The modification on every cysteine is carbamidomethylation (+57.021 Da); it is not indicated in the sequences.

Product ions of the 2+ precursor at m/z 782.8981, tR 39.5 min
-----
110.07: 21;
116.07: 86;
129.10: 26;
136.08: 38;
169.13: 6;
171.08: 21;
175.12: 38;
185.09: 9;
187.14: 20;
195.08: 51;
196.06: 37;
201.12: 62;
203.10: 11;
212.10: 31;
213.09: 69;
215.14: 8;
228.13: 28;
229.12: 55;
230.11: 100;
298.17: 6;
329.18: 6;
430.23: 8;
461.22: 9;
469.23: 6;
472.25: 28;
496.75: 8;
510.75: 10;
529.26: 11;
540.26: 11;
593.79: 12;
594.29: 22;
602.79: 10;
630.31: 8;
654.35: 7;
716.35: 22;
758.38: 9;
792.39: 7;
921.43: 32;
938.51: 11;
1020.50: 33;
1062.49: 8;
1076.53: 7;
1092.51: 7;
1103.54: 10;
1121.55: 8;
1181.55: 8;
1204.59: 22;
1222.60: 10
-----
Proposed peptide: VEDGKTQYVTTINP [very high, 99%]
Molecular formula: C68H109N17O25 | Calculated monoisotopic mass: 1563.7781 Da | Explained intensity: 67% | Bonds covered: 10 of 13 | Protein match: Branched chain amino acid ABC transporter, periplasmic amino acid-binding protein (MXAN_6665, Q1CXU1) | Protein positions: 388-401 | Organism: Myxococcus xanthus | Order not shown by the fragments: V1-E2, D3-K5
Peaks accounted for: 116.07 [y1+] | 230.11 [y2+] | 229.12 [b2+] | 529.26 [b5+] | 630.31 [b6+] | 758.38 [b7+] | 921.43 [b8+] | 461.22 [b8++] | 1020.50 [b9+] | 510.75 [b9++] | 1121.55 [b10+] | 1222.60 [b11+] | 212.10 [y2-H2O+] | 213.09 [y2-NH3+] | 1103.54 [b10-H2O+] | 1204.59 [b11-H2O+] | 602.79 [b11-H2O++] | 716.35 [b13-H2O++] | 201.12 [a2+] | 185.09 [TT-H2O internal] | 187.14 [TI-CO internal] | 203.10 [TT internal] | 215.14 [TI internal] | 228.13 [IN internal] | 430.23 [TTIN internal] | 136.08 [immonium Y]

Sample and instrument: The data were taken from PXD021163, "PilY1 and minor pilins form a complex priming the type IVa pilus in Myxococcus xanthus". Taxonomy: Myxococcus xanthus DK 1622. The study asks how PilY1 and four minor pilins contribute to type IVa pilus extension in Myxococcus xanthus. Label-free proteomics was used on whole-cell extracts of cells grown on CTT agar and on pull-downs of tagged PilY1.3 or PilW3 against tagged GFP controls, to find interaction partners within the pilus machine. Experimental condition: strain: DK1622 derivative. The digesting enzyme was trypsin. Spectrometer: Q Exactive.